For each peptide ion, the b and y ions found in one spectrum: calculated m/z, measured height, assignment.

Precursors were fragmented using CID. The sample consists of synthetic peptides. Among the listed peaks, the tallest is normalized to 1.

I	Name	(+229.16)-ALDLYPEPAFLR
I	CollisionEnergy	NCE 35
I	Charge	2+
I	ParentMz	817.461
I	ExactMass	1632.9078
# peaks
529.318, 1.00 "b3"
1105.604, 0.68 "y9"
603.361, 0.63 "y5"
829.457, 0.43 "y7"
1031.561, 0.39 "b7"
642.402, 0.36 "b4"
992.520, 0.25 "y8"
1220.631, 0.15 "y10"
415.232, 0.11 "y7^2"
805.466, 0.11 "b5"
1333.715, 0.11 "y11"
301.207, 0.07 "b1"
1199.651, 0.04 "b9"
1459.803, 0.04 "b11"
902.518, 0.03 "b6"
1346.719, 0.03 "b10"
435.271, 0.01 "y3"
732.404, 0.01 "y6"

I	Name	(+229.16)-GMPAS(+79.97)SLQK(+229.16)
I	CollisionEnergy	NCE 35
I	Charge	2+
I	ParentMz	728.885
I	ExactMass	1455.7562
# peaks
418.232, 1.00 "b2"
704.450, 1.00 "y4"
376.276, 0.65 "y1"
1039.539, 0.59 "y7"
942.486, 0.31 "y6"
586.322, 0.26 "b4"
287.192, 0.25 "b1"
504.334, 0.22 "y2"
871.449, 0.20 "y5"
471.747, 0.18 "y6^2"
617.418, 0.18 "y3"
1081.495, 0.17 "b8"
953.436, 0.13 "b7"
585.793, 0.12 "y8^2"
753.320, 0.07 "b5"
520.273, 0.06 "y7^2"
1170.579, 0.06 "y8"
515.285, 0.05 "b3"
840.352, 0.04 "b6"
352.729, 0.02 "y4^2"
436.228, 0.02 "y5^2"

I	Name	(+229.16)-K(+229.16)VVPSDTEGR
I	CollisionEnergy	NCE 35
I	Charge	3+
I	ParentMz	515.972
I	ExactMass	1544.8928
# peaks
393.286, 1.00 "b3^2"
542.842, 0.99 "b6^2"
657.887, 0.74 "b8^2"
761.342, 0.60 "y7"
343.752, 0.56 "b2^2"
462.231, 0.39 "y4"
480.243, 0.32 "y9^2"
232.140, 0.25 "y2"
686.497, 0.18 "b2"
294.218, 0.16 "b1^2"
593.366, 0.13 "b7^2"
785.565, 0.10 "b3"
485.328, 0.08 "b5^2"
175.119, 0.06 "y1"
381.175, 0.06 "y7^2"
664.290, 0.05 "y6"
860.411, 0.05 "y8"
587.428, 0.04 "b1"
577.258, 0.03 "y5"
959.479, 0.03 "y9"
430.709, 0.02 "y8^2"
441.812, 0.02 "b4^2"
361.183, 0.01 "y3"

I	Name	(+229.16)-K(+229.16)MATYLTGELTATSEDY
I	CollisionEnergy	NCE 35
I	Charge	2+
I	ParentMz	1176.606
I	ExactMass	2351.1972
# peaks
1085.463, 1.00 "y10"
783.952, 0.74 "b10^2"
834.476, 0.64 "b11^2"
727.410, 0.60 "b9^2"
920.518, 0.45 "b13^2"
869.994, 0.36 "b12^2"
1566.897, 0.34 "b10"
1053.617, 0.33 "b5"
1453.812, 0.32 "b9"
1267.748, 0.28 "b7"
1028.442, 0.26 "y9"
1667.944, 0.16 "b11"
718.469, 0.15 "b2"
890.553, 0.13 "b4"
587.428, 0.12 "b1"
789.506, 0.11 "b3"
662.889, 0.10 "b8^2"
1166.701, 0.10 "b6"
1324.770, 0.09 "b8"
786.315, 0.08 "y7"
1738.981, 0.08 "b12"
964.034, 0.07 "b14^2"
899.399, 0.06 "y8"
614.230, 0.05 "y5"
685.268, 0.05 "y6"
513.183, 0.04 "y4"
1299.595, 0.03 "y12"
1840.029, 0.03 "b13"
1462.658, 0.02 "y13"
426.151, 0.01 "y3"
1563.706, 0.01 "y14"

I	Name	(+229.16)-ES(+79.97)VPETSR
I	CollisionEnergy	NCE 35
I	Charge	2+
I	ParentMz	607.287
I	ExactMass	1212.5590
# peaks
589.294, 1.00 "y5"
688.362, 0.58 "y6"
428.184, 0.50 "y7^2"
363.199, 0.23 "y3"
526.211, 0.22 "b2"
359.213, 0.15 "b1"
851.375, 0.12 "b5"
625.280, 0.08 "b3"
855.361, 0.05 "y7"
492.241, 0.04 "y4"
175.119, 0.03 "y1"
262.151, 0.03 "y2"
1039.455, 0.02 "b7"

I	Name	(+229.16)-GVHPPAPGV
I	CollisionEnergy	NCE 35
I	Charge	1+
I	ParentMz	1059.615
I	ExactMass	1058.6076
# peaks
537.303, 1.00 "y6"
788.462, 0.56 "b6"
523.319, 0.53 "b3"
674.362, 0.13 "y7"
386.260, 0.09 "b2"
620.372, 0.07 "b4"
942.536, 0.06 "b8"
440.250, 0.02 "y5"
343.198, 0.01 "y4"
773.430, 0.01 "y8"
885.514, 0.01 "b7"

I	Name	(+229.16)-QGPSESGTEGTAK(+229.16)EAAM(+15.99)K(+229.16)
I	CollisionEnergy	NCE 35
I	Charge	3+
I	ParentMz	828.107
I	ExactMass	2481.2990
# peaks
805.945, 1.00 "y11^2"
909.468, 0.43 "b14^2"
1063.046, 0.43 "y17^2"
728.378, 0.29 "b5"
844.946, 0.29 "b13^2"
944.986, 0.29 "b15^2"
980.505, 0.29 "b16^2"
665.385, 0.14 "y4"
690.900, 0.14 "y9^2"
794.428, 0.14 "y5"
1034.535, 0.14 "y16^2"
1102.521, 0.14 "b9"

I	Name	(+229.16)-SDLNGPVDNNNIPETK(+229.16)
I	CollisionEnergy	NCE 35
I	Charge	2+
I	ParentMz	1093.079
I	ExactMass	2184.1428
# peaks
703.419, 1.00 "y4"
1027.526, 0.52 "b8"
1482.739, 0.43 "b12"
1158.632, 0.40 "y8"
432.229, 0.15 "b2"
1369.655, 0.15 "b11"
659.356, 0.14 "b4"
477.323, 0.13 "y2"
1141.569, 0.12 "b9"
912.499, 0.09 "b7"
716.378, 0.08 "b5"
816.503, 0.08 "y5"
1273.659, 0.08 "y9"
930.546, 0.07 "y6"
1526.801, 0.07 "y12"
376.276, 0.06 "y1"
1044.589, 0.06 "y7"
1255.612, 0.06 "b10"
545.313, 0.05 "b3"
1469.780, 0.05 "y11"
1708.834, 0.05 "b14"
1753.928, 0.05 "y14"
1640.844, 0.03 "y13"
606.366, 0.02 "y3"
1809.882, 0.02 "b15"
813.430, 0.01 "b6"

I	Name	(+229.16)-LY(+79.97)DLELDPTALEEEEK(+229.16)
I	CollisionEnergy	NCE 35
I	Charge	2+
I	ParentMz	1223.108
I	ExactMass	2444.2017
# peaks
1171.549, 1.00 "b7"
1274.668, 0.88 "y9"
1177.615, 0.73 "y8"
701.311, 0.20 "b3"
1056.522, 0.17 "b6"
943.438, 0.15 "b5"
1389.695, 0.13 "y10"
814.395, 0.11 "b4"
1744.905, 0.11 "y13"
1076.567, 0.10 "y7"
1502.779, 0.09 "y11"
1005.530, 0.08 "y6"
376.276, 0.07 "y1"
892.446, 0.06 "y5"
763.404, 0.05 "y4"
1631.821, 0.05 "y12"
586.284, 0.04 "b2"
1553.770, 0.03 "b11"
505.318, 0.02 "y2"
589.311, 0.02 "y8^2"
634.361, 0.02 "y3"
872.956, 0.02 "y13^2"
930.470, 0.02 "y14^2"
1051.985, 0.02 "y15^2"
1268.601, 0.02 "b8"
1369.649, 0.02 "b9"
1440.686, 0.02 "b10"
1682.813, 0.02 "b12"
1811.855, 0.02 "b13"
1940.898, 0.02 "b14"
343.254, 0.01 "b1"
816.414, 0.01 "y12^2"

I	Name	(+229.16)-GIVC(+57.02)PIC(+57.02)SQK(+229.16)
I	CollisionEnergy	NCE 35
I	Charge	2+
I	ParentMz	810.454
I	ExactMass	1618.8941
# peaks
961.534, 1.00 "y6"
1121.564, 0.65 "y7"
659.375, 0.50 "b4"
499.344, 0.48 "b3"
1220.633, 0.47 "y8"
400.276, 0.41 "b2"
751.397, 0.34 "y4"
376.276, 0.23 "y1"
591.366, 0.23 "y3"
287.192, 0.19 "b1"
869.512, 0.18 "b6"
504.334, 0.12 "y2"
1244.633, 0.11 "b9"
1029.542, 0.09 "b7"
756.428, 0.07 "b5"
864.481, 0.06 "y5"
1116.574, 0.06 "b8"
1333.717, 0.05 "y9"
561.286, 0.02 "y7^2"
481.271, 0.01 "y6^2"